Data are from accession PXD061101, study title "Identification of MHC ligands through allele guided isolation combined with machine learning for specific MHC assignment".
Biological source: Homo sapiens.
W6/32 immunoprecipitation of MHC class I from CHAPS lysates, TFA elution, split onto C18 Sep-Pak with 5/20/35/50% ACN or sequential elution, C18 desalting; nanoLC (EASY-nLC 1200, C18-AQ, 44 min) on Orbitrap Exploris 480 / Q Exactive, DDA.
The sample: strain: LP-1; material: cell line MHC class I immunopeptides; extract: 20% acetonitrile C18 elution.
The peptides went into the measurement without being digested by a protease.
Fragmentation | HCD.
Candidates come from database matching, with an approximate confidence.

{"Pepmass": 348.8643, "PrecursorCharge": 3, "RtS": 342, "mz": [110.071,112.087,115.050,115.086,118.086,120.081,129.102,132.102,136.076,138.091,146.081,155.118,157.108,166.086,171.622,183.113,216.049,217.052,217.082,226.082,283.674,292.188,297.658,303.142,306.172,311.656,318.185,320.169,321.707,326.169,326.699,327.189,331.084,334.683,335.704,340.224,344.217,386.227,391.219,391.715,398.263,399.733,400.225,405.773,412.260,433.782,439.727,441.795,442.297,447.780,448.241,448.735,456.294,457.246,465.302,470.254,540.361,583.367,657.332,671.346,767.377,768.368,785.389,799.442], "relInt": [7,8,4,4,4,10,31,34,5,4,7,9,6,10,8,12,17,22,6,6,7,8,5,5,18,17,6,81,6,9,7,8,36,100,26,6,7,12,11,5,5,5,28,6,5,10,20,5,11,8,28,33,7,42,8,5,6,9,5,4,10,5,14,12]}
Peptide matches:
1. KQRVASENL | 95%
Chemical formula: C43H77N15O15
Precursor mass error: -1.2 ppm
Share of listed intensity explained: 31%
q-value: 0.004
Protein match: Nuclear mitotic apparatus protein 1 (NUMA1, Q14980)
Residues: 1303-1311
Protein's organism: Homo sapiens
Neutral mass: 1043.571 Da
Labelled peaks: 112.087 [imm R-NH3]; 120.081 [b2-H2O++]; 132.102 [y1]; 283.674 [b5-NH3++]; 292.188 [b5++]; 326.699 [b6-H2O++]; 327.189 [b6-NH3++]; 335.704 [b6++]; 391.219 [b7-H2O++]; 391.715 [b7-NH3++]; 400.225 [b7++]; 448.241 [b8-H2O++]; 448.735 [b8-NH3++]; 457.246 [b8++]; 583.367 [b5]; 799.442 [b7]